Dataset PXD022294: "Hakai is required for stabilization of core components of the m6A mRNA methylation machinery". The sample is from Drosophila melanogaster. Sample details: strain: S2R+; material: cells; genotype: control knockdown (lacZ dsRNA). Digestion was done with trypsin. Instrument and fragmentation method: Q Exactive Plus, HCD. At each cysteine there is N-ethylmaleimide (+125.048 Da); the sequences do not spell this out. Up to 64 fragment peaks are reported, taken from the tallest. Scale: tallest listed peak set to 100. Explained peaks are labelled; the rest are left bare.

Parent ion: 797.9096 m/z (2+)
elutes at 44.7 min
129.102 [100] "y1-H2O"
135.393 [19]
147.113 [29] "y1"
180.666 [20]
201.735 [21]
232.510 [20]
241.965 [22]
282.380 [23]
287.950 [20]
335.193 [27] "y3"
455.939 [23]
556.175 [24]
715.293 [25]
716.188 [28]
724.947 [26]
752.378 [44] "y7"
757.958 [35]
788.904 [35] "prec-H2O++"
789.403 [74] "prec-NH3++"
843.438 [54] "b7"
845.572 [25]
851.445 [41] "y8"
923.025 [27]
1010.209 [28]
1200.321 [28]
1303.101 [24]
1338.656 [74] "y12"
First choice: KQEMQVVSTTQSTK
Estimated confidence: fairly confident, 90%
Chemical formula: C65H115N19O25S
Mass error: +0.9 ppm
Matched intensity: 52%
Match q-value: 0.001
Protein match: Short stop, isoform H (shot, A1Z9J3)
Species: Drosophila melanogaster
Precursor neutral mass: 1593.805 Da
Order taken from the database: K1-Q2, E3-V6, S8-Q11, S12-T13